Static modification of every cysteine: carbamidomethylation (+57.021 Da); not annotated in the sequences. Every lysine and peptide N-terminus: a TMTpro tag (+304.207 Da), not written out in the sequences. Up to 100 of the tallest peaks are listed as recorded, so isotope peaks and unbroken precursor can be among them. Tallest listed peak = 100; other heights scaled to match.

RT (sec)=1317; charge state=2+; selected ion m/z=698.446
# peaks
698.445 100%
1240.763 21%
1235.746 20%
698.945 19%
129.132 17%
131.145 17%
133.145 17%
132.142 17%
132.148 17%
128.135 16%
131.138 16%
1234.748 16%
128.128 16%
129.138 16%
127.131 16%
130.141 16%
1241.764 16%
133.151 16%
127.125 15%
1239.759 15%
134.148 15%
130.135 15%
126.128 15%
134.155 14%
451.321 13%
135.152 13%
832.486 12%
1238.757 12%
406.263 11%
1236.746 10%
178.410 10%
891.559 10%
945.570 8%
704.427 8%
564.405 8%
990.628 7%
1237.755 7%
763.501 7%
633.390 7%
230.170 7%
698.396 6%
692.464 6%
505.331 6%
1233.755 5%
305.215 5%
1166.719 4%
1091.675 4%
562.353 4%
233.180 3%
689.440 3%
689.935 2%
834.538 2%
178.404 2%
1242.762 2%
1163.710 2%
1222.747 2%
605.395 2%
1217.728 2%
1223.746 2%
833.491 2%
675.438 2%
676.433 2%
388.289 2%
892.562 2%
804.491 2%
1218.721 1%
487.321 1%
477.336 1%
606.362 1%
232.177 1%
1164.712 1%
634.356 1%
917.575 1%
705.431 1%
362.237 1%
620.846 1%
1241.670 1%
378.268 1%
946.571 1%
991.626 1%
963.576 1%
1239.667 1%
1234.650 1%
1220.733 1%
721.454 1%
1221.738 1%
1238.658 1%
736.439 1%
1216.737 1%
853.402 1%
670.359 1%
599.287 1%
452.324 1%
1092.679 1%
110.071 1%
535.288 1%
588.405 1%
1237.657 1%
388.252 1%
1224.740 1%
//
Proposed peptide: TVGAAQLK, probability 0.90
Elemental formula: C50[13C]14H112N12[15N]4O17
Calculated mass: 1394.8742 Da
Share of listed intensity explained: 73%
Bond coverage: 7 of 7
Residues the ladder does not order: none
Explained peaks: 451.321 = y1, 564.405 = y2, 692.464 = y3, 763.501 = y4, 834.538 = y5, 891.559 = y6, 990.628 = y7, 406.263 = b1, 505.331 = b2, 562.353 = b3, 633.390 = b4, 704.427 = b5, 832.486 = b6, 945.570 = b7, 675.438 = y3-NH3, 487.321 = b2-H2O, 378.268 = a1, 477.336 = a2, 605.395 = a4, 676.433 = a5, 804.491 = a6, 917.575 = a7, 689.440 = parent-H2O++, 698.445 = parent++, 305.215 = intact tag, 126.128 = reporter, 127.125 = reporter, 127.131 = reporter, 128.128 = reporter, 128.135 = reporter, 129.132 = reporter, 129.138 = reporter, 130.135 = reporter, 130.141 = reporter, 131.138 = reporter, 131.145 = reporter, 132.142 = reporter, 132.148 = reporter, 133.145 = reporter, 133.151 = reporter, 134.148 = reporter, 134.155 = reporter, 135.152 = reporter, 452.324 = y1 isotope, 689.935 = parent-H2O++ isotope, 698.945 = parent++ isotope, 705.431 = b5 isotope, 833.491 = b6 isotope, 892.562 = y6 isotope, 946.571 = b7 isotope, 991.626 = y7 isotope

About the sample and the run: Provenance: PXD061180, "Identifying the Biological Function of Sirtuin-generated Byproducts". Organism(s): Homo sapiens. The sample: strain: HCT116; material: cell lysate; extract: soluble fraction after 48-58 °C heat gradient; multiplexed treatments: water control, O-acetyl-ADP-ribose, ADP-ribose, nicotinamide, NAD, AMP (1 mM each). Proteins were cut into peptides with trypsin. Fragmentation: HCD; instrument: Orbitrap Fusion Lumos.